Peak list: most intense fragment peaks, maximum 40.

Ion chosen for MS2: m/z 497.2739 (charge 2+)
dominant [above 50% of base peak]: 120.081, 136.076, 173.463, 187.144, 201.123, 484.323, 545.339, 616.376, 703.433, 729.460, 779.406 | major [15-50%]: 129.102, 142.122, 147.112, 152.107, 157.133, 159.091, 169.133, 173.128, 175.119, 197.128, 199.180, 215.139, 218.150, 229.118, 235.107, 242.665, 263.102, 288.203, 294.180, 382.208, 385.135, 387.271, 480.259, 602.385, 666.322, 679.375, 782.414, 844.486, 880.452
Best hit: LTIADWFK
Match confidence: weak
Lower-ranked matches: LTLADWFK, weak
These differ only by I and L, which have the same mass.
Precursor neutral mass: 992.533 Da
Peak annotations (best match):
| m/z | ion |
|---|---|
| 120.081 | immonium F |
| 129.102 | y1-H2O |
| 147.112 | y1 |
| 159.091 | immonium W |
| 187.144 | a2 |
| 197.128 | b2-H2O |
| 215.139 | b2 |
| 294.180 | y2 |
| 480.259 | y3 |
| 666.322 | y5 |
| 779.406 | y6 |
| 880.452 | y7 |

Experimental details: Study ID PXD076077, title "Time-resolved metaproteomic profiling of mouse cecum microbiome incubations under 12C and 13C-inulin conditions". Enzyme: trypsin. Fragmentation was carried out by HCD, with Orbitrap Fusion as the instrument.